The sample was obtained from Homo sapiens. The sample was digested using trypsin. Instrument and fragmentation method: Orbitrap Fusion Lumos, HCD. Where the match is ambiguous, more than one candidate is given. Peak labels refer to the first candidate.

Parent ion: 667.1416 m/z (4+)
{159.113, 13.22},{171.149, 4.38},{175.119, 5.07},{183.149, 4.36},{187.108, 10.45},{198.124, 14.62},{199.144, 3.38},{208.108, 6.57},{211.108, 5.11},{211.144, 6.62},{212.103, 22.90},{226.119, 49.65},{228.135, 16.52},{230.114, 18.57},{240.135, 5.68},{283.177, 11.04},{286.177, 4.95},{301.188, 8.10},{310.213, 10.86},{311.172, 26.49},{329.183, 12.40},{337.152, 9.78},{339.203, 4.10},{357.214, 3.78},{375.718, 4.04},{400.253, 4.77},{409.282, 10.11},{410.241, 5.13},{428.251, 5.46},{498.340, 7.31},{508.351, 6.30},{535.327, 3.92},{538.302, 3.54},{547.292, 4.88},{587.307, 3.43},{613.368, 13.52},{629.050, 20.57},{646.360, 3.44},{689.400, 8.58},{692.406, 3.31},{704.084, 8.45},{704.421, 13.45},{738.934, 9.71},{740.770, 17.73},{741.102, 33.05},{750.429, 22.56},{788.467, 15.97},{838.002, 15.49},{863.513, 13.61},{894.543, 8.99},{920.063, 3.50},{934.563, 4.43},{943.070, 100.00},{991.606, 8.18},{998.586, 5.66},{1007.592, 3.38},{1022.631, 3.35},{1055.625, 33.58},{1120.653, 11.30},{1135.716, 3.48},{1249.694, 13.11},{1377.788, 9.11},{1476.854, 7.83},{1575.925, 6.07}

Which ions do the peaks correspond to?
y1+ (175.119), y4+ (498.340), y5+ (613.368), y6+ (750.429), y6++ (375.718), y7+ (863.513), y8+ (991.606), y9+ (1120.653), y10+ (1249.694), y11+ (1377.788), y11++ (689.400), y12+ (1476.854), y12++ (738.934), y13+ (1575.925), y13++ (788.467), y14++ (838.002), y15++ (894.543), y16++ (943.070), y16+++ (629.050), y18++ (1055.625), y18+++ (704.084), b3+ (230.114), b4+ (329.183), b5+ (428.251), y16-NH3++ (934.563), y17-NH3++ (998.586), b3-H2O+ (212.103), b4-H2O+ (311.172), b5-H2O+ (410.241), b6-H2O+ (538.302), a4+ (301.188), internal-SV-CO (159.113), internal-VV-CO (171.149), internal-PL-CO (183.149), internal-SV (187.108), internal-QP-CO (198.124), internal-VV (199.144), internal-PL (211.144), internal-QP (226.119), internal-VQ (228.135), internal-SVV (286.177), internal-PLV (310.213), internal-QPL (339.203), internal-VKE (357.214), internal-PLVV (409.282), internal-PLVVV (508.351), internal-PQPLV (535.327), y18+++ iso1 (704.421)

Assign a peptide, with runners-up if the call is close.
AASVVQPQPLVVVKEEKIHS[Formyl]PIIR (confidence 0.90)

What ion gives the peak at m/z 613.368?
m/z 613.368, ion y5+, the last 5 residues (SPIIR), charge 1+.

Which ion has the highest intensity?
Peak m/z 943.070 -> y16++: the last 16 residues (PLVVVKEEKIHSPIIR), charge 2+.

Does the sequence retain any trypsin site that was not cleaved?
It contains 2, located after K14 and K17.

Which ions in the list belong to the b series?
b3, b4 and b5.